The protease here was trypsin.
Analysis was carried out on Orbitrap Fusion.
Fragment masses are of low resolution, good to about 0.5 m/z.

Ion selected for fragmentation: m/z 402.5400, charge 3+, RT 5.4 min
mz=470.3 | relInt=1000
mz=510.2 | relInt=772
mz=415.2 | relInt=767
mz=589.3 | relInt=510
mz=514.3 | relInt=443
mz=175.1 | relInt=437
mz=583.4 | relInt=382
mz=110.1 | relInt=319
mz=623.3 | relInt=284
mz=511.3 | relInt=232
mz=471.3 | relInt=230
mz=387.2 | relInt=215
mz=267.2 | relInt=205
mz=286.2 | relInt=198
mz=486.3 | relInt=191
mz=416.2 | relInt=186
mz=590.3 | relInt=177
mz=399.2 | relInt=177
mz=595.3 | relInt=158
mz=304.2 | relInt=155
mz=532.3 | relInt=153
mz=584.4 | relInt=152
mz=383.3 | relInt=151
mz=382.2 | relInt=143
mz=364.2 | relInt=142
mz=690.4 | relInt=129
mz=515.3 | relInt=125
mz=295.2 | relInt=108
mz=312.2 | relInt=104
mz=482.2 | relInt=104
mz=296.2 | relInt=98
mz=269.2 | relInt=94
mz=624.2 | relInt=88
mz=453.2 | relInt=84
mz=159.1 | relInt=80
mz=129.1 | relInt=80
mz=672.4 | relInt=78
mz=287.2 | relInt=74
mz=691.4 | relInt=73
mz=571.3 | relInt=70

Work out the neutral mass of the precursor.
1204.598 Da, obtained as 3 × (m/z − 1.00728).

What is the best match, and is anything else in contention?
HEDQIISAHR, 99%

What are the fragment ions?
470.3: y4, 510.2: b4, 175.1: y1, 583.4: y5, 110.1: immonium H, 623.3: b5, 511.3: b4 13C, 471.3: y4 13C, 267.2: b2, 584.4: y5 13C, 383.3: y3, 382.2: b3, 364.2: b3-H2O, 295.2: y2-NH3, 312.2: y2, 482.2: a4, 624.2: b5 13C, 453.2: y4-NH3

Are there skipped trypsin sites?
No missed sites.